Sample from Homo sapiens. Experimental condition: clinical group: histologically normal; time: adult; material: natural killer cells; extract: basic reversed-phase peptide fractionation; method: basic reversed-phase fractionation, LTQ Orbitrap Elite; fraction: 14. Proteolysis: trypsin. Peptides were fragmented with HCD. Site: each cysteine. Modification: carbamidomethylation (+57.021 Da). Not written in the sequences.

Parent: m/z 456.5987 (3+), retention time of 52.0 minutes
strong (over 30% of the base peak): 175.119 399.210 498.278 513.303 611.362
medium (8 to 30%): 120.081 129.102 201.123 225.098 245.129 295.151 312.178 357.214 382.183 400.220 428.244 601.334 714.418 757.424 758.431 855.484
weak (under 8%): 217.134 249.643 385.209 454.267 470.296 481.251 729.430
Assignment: (+43.01)-LKDLPFIVSHR (prob. 0.99)
Mods: carbamylation on the N-terminus | Chemical formula: C63H102N18O16 | Calculated mass: 1366.7721 Da | Precursor mass error: +1.6 ppm | From protein: Tripeptidyl-peptidase 2 (TPP2, P29144) | Protein positions: 903-913
What each peak is: 175.119: y1, 312.178: y2, 399.210: y3, 498.278: y4, 249.643: y4^2+, 611.362: y5, 758.431: y6, 855.484: y7, 428.244: y7^2+, 400.220: b3, 513.303: b4, 757.424: b6, 295.151: y2-17, 382.183: y3-17, 481.251: y4-17, 129.102: a1, 729.430: a6, 217.134: int PF-28, 225.098: int SH, 245.129: int PF, 357.214: int KDL, 454.267: int KDLP, 120.081: imm F